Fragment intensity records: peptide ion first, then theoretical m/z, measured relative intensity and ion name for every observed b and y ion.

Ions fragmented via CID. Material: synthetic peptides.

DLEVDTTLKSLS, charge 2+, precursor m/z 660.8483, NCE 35
219.134 (2) y2
229.118 (7) b2
306.166 (5) y3
358.161 (13) b3
434.261 (17) y4
457.229 (10) b4
508.269 (8) b9²⁺
546.793 (5) y10²⁺
547.345 (15) y5
551.785 (18) b10²⁺
572.256 (5) b5
603.335 (3) y11²⁺
608.327 (100) b11²⁺
648.393 (5) y6
673.304 (5) b6
749.440 (8) y7
774.352 (7) b7
864.467 (22) y8
887.436 (20) b8
963.536 (15) y9
1015.531 (15) b9
1092.578 (7) y10
1102.563 (52) b10
1215.647 (8) b11

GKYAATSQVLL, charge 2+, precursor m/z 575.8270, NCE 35
186.124 (11) b2
245.186 (22) y2
246.134 (2) b5²⁺
340.174 (1) b7²⁺
344.254 (5) y3
349.187 (6) b3
404.203 (2) b8²⁺
420.224 (19) b4
453.738 (7) b9²⁺
472.313 (6) y4
491.261 (37) b5
510.280 (100) b10²⁺
547.316 (17) y10²⁺
559.345 (32) y5
592.309 (31) b6
660.393 (20) y6
679.341 (6) b7
731.430 (18) y7
802.467 (4) y8
807.400 (12) b8
906.468 (58) b9
965.530 (8) y9
1019.552 (24) b10

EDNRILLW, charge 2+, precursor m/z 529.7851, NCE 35
205.097 (77) y1
245.077 (2) b2
318.181 (81) y2
371.198 (6) b6²⁺
407.750 (2) y6²⁺
427.740 (17) b7²⁺
431.265 (9) y3
465.264 (6) y7²⁺
515.221 (6) b4
544.349 (2) y4
628.305 (9) b5
741.389 (52) b6
814.493 (3) y6
854.473 (100) b7

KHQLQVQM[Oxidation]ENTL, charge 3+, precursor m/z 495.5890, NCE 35
233.150 (3) y2
266.161 (2) b2
318.185 (4) b5²⁺
367.719 (10) b6²⁺
394.220 (2) b3
431.748 (15) b7²⁺
505.266 (4) b8²⁺
507.304 (2) b4
569.787 (8) b9²⁺
626.809 (17) b10²⁺
635.362 (2) b5
677.333 (100) b11²⁺
678.832 (14) y11²⁺
734.431 (3) b6

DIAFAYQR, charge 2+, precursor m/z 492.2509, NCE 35
175.119 (5) y1
229.118 (47) b2
300.155 (35) b3
303.178 (7) y2
342.677 (2) y5²⁺
378.195 (15) y6²⁺
434.737 (1) y7²⁺
447.224 (26) b4
466.241 (33) y3
518.261 (23) b5
537.278 (57) y4
681.324 (5) b6
684.346 (68) y5
755.383 (100) y6
809.383 (7) b7